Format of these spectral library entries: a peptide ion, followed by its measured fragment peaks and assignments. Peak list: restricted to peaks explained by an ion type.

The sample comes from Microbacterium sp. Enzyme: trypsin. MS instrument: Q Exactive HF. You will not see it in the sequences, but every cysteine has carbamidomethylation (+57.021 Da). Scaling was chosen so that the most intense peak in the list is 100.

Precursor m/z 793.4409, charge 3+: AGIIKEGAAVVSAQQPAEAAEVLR
(1369.707,3) y13
(1295.716,3) b14
(1211.633,8) y11
(1194.603,3) y11-NH3
(1083.584,20) y10
(1009.604,12) b11
(955.523,100) y9
(910.534,31) b10
(858.467,5) y8
(811.466,16) b9
(787.426,4) y7
(658.389,13) y6
(587.354,5) y5
(516.313,3) y4
(355.234,4) b4
(328.161,3) AQQ internal
(298.141,3) PAE internal
(288.202,3) y2
(287.136,4) SAQ internal
(257.125,8) QQ internal
(242.151,10) b3
(200.103,11) AQ internal
(187.107,3) VS internal
(175.119,12) y1
(169.097,5) PA internal
Posterior probability: 99%

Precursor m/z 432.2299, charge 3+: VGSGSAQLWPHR
(836.457,5) y6
(708.395,19) y5
(595.313,33) y4
(409.231,100) y3
(312.178,6) y2
(200.103,6) AQ internal
(175.119,75) y1
(159.091,50) W immonium
(159.078,12) SA internal
(157.097,20) b2
(145.061,7) GS internal
(141.066,13) SA-H2O internal
(129.102,47) a2
(127.051,5) GS-H2O internal
(112.088,5) R-NH3 immonium
(110.072,47) H immonium
(101.072,17) Q immonium
Posterior probability: 90%

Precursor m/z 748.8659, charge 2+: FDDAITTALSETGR
(1349.650,3) y13
(1234.627,9) y12
(1119.604,8) y11
(1048.563,27) y10
(1030.550,2) y10-H2O
(935.480,100) y9
(917.469,3) y9-H2O
(834.432,33) y8
(733.385,20) y7
(662.347,18) y6
(562.254,3) b5
(549.263,15) y5
(534.255,6) a5
(462.231,4) y4
(449.167,27) b4
(431.156,2) b4-H2O
(421.171,9) a4
(415.183,4) DDAI internal
(378.129,49) b3
(333.188,9) y3
(302.098,15) DDA internal
(300.155,5) DAI internal
(263.103,15) b2
(235.107,7) a2
(232.140,3) y2
(187.072,4) DA internal
(185.129,2) AI internal
(175.119,4) y1
(159.076,3) TG internal
(157.133,2) AI-CO internal
(120.081,52) F immonium
Posterior probability: 99%